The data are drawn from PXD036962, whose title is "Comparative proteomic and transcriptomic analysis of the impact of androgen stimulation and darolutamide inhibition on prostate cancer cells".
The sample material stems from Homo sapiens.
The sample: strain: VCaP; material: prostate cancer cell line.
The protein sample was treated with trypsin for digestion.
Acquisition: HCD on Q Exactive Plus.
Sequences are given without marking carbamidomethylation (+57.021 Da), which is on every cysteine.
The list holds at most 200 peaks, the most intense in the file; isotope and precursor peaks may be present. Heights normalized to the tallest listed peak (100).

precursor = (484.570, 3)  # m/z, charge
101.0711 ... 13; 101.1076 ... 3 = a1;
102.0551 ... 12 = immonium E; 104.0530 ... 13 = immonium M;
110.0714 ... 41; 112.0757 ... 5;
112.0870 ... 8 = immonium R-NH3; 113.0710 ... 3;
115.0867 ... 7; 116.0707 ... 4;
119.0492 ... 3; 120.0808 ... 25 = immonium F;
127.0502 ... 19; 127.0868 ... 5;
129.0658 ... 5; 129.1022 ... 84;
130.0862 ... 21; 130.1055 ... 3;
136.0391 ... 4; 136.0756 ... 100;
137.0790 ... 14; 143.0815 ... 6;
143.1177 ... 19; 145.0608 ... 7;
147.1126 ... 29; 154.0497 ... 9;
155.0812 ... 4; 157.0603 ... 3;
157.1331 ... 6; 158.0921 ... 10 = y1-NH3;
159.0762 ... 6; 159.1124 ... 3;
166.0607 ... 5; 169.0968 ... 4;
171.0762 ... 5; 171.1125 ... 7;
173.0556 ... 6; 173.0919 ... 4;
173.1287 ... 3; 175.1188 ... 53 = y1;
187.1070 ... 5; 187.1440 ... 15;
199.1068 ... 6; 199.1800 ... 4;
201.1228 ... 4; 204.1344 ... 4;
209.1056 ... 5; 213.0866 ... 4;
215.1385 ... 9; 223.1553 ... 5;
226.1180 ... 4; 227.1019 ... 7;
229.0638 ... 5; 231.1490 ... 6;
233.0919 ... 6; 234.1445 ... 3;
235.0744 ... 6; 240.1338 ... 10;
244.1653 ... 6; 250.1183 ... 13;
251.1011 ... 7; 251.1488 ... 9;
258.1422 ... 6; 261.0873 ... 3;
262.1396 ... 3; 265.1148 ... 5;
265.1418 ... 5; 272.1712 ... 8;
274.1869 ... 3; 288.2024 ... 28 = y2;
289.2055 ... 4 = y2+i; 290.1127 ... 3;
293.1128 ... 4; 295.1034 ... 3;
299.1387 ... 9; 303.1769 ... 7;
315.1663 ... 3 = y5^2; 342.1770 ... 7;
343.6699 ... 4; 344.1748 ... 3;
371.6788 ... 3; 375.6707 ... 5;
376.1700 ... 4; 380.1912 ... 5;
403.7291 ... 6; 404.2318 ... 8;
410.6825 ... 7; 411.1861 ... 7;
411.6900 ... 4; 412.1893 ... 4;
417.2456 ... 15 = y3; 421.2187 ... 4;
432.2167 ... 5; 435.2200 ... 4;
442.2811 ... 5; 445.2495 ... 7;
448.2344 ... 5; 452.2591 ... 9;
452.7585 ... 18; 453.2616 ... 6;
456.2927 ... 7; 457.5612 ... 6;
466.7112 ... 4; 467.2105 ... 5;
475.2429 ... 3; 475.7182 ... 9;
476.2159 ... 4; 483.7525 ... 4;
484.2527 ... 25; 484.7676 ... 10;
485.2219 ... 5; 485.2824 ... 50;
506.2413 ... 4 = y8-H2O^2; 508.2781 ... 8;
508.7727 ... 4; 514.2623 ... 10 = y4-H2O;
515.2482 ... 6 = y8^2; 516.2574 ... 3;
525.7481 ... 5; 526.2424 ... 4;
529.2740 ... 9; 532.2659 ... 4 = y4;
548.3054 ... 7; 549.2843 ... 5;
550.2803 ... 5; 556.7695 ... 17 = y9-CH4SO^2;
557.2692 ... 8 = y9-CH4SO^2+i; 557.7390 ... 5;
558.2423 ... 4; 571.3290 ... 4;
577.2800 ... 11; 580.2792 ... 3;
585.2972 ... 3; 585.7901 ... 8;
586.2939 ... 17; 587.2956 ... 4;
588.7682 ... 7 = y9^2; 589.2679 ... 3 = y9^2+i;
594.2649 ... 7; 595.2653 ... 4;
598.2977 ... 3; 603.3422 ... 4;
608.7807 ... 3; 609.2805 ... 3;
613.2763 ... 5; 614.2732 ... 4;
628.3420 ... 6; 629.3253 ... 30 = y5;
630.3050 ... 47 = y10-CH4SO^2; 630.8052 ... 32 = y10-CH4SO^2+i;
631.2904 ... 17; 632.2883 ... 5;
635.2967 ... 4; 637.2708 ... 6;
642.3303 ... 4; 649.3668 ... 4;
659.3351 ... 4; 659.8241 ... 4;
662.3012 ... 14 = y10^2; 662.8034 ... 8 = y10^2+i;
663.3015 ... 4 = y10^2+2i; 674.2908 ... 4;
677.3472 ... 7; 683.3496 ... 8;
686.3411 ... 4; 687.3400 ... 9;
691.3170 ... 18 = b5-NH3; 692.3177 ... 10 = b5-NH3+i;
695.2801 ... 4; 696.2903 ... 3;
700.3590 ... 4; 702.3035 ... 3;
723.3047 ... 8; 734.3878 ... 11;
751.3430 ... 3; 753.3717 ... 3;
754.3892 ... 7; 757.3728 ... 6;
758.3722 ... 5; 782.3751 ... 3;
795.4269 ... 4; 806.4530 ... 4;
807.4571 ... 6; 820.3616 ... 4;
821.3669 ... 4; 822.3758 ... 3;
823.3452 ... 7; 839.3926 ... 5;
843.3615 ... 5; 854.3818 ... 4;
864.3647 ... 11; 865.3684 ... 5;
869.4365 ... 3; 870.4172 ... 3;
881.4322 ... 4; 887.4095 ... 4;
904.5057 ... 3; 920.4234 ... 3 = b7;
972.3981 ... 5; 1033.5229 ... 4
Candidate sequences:
1. KFM(ox)ERDPDELR [99%]
Modified residues: oxidation on M3 | Chemical formula: C61H98N18O21S | Intensity explained: 23% | Backbone bonds with an ion: 8 of 10 | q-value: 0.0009 | Source protein: Ubiquitin carboxyl-terminal hydrolase isozyme L3 (UCHL3, P15374) | Residues the ladder does not order: E4-D6